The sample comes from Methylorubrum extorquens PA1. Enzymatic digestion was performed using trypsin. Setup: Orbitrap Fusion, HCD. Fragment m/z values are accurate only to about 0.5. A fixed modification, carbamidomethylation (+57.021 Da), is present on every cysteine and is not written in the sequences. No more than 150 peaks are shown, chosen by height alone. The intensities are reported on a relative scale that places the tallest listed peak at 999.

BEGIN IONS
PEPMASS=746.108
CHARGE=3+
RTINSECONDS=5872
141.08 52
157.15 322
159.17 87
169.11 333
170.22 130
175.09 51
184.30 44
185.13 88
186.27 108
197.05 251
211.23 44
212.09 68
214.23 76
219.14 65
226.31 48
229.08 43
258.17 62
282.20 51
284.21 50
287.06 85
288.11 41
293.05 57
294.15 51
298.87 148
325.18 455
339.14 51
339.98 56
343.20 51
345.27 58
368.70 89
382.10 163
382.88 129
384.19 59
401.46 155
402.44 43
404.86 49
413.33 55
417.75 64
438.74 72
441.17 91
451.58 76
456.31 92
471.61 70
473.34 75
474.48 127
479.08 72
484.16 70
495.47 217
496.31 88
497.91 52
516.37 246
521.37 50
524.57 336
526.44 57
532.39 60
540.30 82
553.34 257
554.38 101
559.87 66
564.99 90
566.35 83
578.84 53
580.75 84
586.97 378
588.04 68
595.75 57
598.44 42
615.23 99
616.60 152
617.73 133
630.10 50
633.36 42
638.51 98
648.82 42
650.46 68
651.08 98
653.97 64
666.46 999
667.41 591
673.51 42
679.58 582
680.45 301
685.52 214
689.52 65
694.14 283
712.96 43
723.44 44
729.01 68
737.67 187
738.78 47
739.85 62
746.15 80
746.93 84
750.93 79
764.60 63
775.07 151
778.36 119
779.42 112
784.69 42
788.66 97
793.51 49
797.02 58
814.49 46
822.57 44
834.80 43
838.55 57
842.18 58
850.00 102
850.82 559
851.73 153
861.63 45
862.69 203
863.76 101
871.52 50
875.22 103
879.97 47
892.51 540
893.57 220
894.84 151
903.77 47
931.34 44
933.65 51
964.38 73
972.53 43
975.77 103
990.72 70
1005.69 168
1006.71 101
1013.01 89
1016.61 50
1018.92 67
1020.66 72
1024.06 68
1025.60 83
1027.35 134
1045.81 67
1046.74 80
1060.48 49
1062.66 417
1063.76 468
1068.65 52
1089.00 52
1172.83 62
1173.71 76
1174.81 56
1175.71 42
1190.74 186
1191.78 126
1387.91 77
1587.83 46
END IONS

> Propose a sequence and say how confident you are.
AIPKIDVLPVQGINVYDILR (99%)

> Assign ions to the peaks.
175.09 y1 | 401.46 y3 | 516.37 y4 | 679.58 y5 | 778.36 y6 | 892.51 y7 | 1005.69 y8 | 1062.66 y9 | 1190.74 y10 | 694.14 y12^2 | 185.13 b2 | 282.20 b3 | 638.51 b6 | 737.67 b7 | 850.82 b8 | 474.48 b9^2 | 1046.74 b10 | 616.60 b12^2 | 586.97 y10-H2O^2 | 495.47 a5 | 157.15 a2 or y1-H2O | 402.44 y3+i | 680.45 y5+i | 738.78 b7+i | 851.73 b8+i | 893.57 y7+i | 1006.71 y8+i | 1191.78 y10+i

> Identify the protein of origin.
Large ribosomal subunit protein uL4 (rplD, A9W4Q2), residues 168 to 187.